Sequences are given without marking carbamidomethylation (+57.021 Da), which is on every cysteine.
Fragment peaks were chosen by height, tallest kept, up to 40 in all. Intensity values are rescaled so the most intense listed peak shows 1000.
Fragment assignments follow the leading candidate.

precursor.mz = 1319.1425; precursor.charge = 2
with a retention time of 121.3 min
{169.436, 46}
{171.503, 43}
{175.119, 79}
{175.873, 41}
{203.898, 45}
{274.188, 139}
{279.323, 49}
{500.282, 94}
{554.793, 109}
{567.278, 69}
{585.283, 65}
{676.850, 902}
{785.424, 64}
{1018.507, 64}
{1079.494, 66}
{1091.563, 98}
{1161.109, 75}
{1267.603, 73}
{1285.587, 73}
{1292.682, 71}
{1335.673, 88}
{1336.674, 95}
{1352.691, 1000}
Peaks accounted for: y1 +R (175.12); y2 +V (274.19); y4 +PE (500.28); y6 +ER (785.42); y11 (1352.69); y11²⁺ (676.85); b12 (1285.59); y11-NH3 (1335.67); b6-H2O (585.28); y11-NH3 13C (1336.67)
Possible identities:
1) STEATLSFGYLDPFPPEERPEVR - uncertain, 60%
Precursor neutral mass: 2636.270 Da

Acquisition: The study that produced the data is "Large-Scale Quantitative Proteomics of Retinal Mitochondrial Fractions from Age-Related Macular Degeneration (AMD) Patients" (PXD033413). Source organism: Homo sapiens. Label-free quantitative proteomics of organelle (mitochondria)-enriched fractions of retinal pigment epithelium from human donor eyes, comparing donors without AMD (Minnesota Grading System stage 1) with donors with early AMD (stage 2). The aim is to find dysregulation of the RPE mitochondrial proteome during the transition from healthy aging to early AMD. Conditions of this sample: material: retinal pigment epithelium, organelle-enriched fraction; clinical group: no AMD (Minnesota Grading System stage 1). Digestion was done with trypsin. The mass spectrometer used for acquisition was Orbitrap Fusion Lumos.